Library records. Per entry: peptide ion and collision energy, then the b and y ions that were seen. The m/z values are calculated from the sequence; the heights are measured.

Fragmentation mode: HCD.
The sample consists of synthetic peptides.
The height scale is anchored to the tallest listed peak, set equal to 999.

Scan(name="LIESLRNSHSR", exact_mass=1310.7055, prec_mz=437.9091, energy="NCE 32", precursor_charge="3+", productMz=[175.119, 227.175, 262.151, 378.697, 399.210, 435.239, 478.755, 486.242, 543.276, 599.818], relInt=[82, 42, 20, 7, 20, 16, 217, 25, 999, 414], ion=["y1", "b2", "y2", "y6++", "y3", "y7++", "y8++", "y4", "y9++", "y10++"])

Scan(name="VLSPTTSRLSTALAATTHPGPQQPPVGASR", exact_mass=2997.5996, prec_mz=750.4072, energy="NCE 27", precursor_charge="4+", productMz=[175.119, 213.160, 300.192, 342.195, 390.210, 518.780, 586.331, 595.817, 607.841, 683.383, 714.871, 765.395, 800.763, 800.913, 834.445, 836.432, 837.450, 868.128, 892.974, 900.479, 913.159, 928.492, 929.490, 967.184, 1094.590, 1158.619, 1190.628, 1327.687], relInt=[71, 312, 142, 192, 56, 33, 89, 233, 66, 238, 35, 156, 42, 280, 78, 365, 134, 87, 91, 618, 122, 48, 999, 99, 37, 84, 105, 28], ion=["y1", "b2", "b3", "y7++", "y4", "y10++", "y6", "y12++", "b12++", "y7", "y14++", "y15++", "y24+++", "y16++", "y25+++", "y17++", "b25+++", "y26+++", "y18++", "y27+++", "b28+++", "y19++", "y28+++", "y29+++", "b22++", "b23++", "y12", "y13"])

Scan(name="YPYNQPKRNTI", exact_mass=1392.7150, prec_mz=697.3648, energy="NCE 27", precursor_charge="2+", productMz=[261.123, 424.187, 485.775, 503.294, 538.230, 567.307, 581.294, 615.833, 631.817, 666.288, 728.441, 856.500, 891.436, 970.543, 1133.606], relInt=[188, 76, 76, 142, 112, 339, 137, 999, 274, 245, 610, 112, 81, 327, 321], ion=["b2", "b3", "y8++", "y4", "b4", "y9++", "b9++", "y10++", "b10++", "b5", "y6", "y7", "b7", "y8", "y9"])

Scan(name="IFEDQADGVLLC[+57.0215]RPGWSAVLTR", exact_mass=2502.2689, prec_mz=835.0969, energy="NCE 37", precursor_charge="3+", productMz=[175.119, 261.160, 276.167, 389.251, 390.202, 488.319, 505.229, 559.356, 571.825, 646.388, 651.840, 708.382, 764.924, 814.459, 832.468, 836.412, 842.969, 889.489, 900.483, 936.001, 986.542, 1000.031, 1057.544, 1114.562, 1122.066, 1195.600, 1528.842], relInt=[328, 312, 48, 49, 31, 38, 36, 16, 50, 66, 64, 117, 271, 88, 20, 22, 999, 33, 342, 338, 321, 231, 206, 19, 190, 79, 21], ion=["y1", "b2", "y2", "y3", "b3", "y4", "b4", "y5", "y10++", "y6", "y11++", "y12++", "y13++", "y14++", "y7", "b15++", "y15++", "y8", "y16++", "y17++", "y9", "y18++", "y19++", "b20++", "y20++", "y21++", "y13"])

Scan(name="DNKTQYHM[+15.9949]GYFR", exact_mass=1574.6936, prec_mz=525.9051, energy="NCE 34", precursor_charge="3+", productMz=[175.119, 230.077, 230.114, 271.640, 294.143, 322.187, 345.157, 358.172, 413.687, 444.204, 459.220, 485.251, 495.219, 517.722, 542.272, 559.248, 587.278, 609.772, 673.819, 689.308, 730.841, 750.342, 826.366, 887.401, 989.430, 1117.488], relInt=[292, 207, 373, 9, 9, 121, 35, 50, 426, 251, 97, 95, 269, 25, 999, 116, 81, 770, 326, 444, 14, 80, 172, 16, 103, 24], ion=["y1", "b2", "b4++", "y4++", "b5++", "y2", "y5++", "b3", "y6++", "b7++", "b4", "y3", "y7++", "b8++", "y4", "y8++", "b5", "y9++", "y10++", "y5", "y11++", "b6", "y6", "b7", "y7", "y8"])

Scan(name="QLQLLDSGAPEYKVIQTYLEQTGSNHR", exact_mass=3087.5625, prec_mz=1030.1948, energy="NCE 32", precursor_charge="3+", productMz=[175.119, 242.150, 370.208, 464.715, 483.293, 513.253, 570.274, 596.377, 671.322, 711.404, 799.381, 887.466, 926.494, 928.423, 968.997, 1041.507, 1082.045, 1117.564, 1146.074, 1189.590, 1204.571, 1247.104, 1288.666, 1303.646, 1305.618, 1360.188, 1424.217, 1433.677, 1546.761, 1645.829], relInt=[578, 754, 884, 86, 370, 97, 324, 126, 398, 111, 478, 185, 110, 704, 163, 604, 932, 221, 317, 722, 484, 999, 147, 795, 643, 305, 177, 780, 574, 307], ion=["y1", "b2", "b3", "y8++", "b4", "y4", "y5", "b5", "y6", "b6", "y7", "y15++", "b9", "y8", "y16++", "y9", "y18++", "y19++", "y20++", "y21++", "y10", "y22++", "b23++", "y23++", "y11", "y24++", "y25++", "y12", "y13", "y14"])